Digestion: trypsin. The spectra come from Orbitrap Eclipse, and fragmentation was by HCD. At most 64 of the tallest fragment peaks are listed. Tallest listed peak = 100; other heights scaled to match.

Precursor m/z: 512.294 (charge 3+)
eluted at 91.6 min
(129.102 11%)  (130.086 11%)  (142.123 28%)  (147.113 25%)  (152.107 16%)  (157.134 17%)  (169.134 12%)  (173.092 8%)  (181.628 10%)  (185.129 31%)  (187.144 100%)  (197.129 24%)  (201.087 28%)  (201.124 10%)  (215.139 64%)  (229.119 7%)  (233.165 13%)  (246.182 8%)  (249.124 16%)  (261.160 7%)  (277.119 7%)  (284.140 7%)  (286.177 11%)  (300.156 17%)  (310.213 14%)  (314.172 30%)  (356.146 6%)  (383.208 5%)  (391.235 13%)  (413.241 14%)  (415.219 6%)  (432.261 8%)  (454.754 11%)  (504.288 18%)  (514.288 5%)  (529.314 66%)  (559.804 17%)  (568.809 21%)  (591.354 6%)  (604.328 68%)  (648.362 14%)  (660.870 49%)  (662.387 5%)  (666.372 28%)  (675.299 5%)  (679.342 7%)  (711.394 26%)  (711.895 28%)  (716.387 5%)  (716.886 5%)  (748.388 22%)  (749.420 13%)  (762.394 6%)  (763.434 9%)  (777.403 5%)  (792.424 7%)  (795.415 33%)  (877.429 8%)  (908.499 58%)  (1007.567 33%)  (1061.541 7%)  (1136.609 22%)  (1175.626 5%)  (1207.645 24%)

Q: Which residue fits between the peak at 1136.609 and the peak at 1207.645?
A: The spacing of 71.036 matches alanine (A), whose residue mass is 71.037.

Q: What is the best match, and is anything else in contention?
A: LTLAEVLEHPWVK (0.99)

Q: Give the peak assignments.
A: y1 at 147.113, y2 at 246.182, y3 at 432.261, y4 at 529.314, y5 at 666.372, y6 at 795.415, y7 at 908.499, y7++ at 454.754, y8 at 1007.567, y8++ at 504.288, y9 at 1136.609, y9++ at 568.809, y10 at 1207.645, y10++ at 604.328, y11++ at 660.870, y12++ at 711.394, b2 at 215.139, y1-H2O at 129.102, y1-NH3 at 130.086, y6-H2O at 777.403, y9-H2O++ at 559.804, b2-H2O at 197.129, b3-H2O at 310.213, a2 at 187.144, internal-LA-CO at 157.134, internal-AE-CO at 173.092, internal-LA at 185.129, internal-AE at 201.087, internal-EV-CO at 201.124, internal-EV at 229.119, internal-PW at 284.140, internal-TLA at 286.177, internal-AEV at 300.156, internal-LAE at 314.172, internal-PWV at 383.208, internal-LAEV at 413.241, internal-TLAE at 415.219, y12++ M+1 at 711.895